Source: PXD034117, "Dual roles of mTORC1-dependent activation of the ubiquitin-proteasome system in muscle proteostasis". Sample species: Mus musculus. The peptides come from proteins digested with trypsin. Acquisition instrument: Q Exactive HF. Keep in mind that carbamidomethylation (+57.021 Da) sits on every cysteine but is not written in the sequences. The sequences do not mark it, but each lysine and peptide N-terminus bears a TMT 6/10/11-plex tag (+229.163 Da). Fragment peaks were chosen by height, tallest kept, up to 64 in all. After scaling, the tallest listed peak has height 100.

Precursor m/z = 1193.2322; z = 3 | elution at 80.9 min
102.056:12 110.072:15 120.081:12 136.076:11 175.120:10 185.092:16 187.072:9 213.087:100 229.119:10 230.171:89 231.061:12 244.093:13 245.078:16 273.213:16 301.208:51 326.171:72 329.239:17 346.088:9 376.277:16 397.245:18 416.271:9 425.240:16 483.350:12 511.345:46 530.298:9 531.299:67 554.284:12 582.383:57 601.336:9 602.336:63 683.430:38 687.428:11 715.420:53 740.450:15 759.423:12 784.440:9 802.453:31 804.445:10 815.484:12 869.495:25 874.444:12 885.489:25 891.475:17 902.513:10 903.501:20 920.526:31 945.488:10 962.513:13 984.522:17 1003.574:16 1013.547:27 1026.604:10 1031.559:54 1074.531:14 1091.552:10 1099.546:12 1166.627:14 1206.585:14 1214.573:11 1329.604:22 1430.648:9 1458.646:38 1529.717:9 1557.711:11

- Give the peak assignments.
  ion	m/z
y5	804.445
y6	891.475
y7	962.513
y8	1091.552
y9	1206.585
b1	301.208
b3	511.345
b4	582.383
b5	683.430
b6	740.450
b7	869.495
b8	984.522
b9	1099.546
b10	1214.573
b11	1329.604
b12	1458.646
b13	1557.711
y2-NH3	187.072
y6-NH3	874.444
y7-NH3	945.488
y8-NH3	1074.531
a1	273.213
a3	483.350
a12	1430.648
a13	1529.717
EVP internal	326.171
DDD internal	346.088
VPDL internal	425.240
PDLVE internal	554.284
imm(E)	102.056
imm(F)	120.081
cleaved tag	230.171

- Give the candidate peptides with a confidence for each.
  #1 APLATGEDDDDEVPDLVENFDEASKNEAN - 0.98

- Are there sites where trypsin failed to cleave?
  Yes, 1; the enzyme did not cut after K25.

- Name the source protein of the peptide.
  Transcription factor BTF3 (Btf3, Q64152), residues 176 to 204.

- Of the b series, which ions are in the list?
  b1, b3, b4, b5, b6, b7, b8, b9, b10, b11, b12 and b13.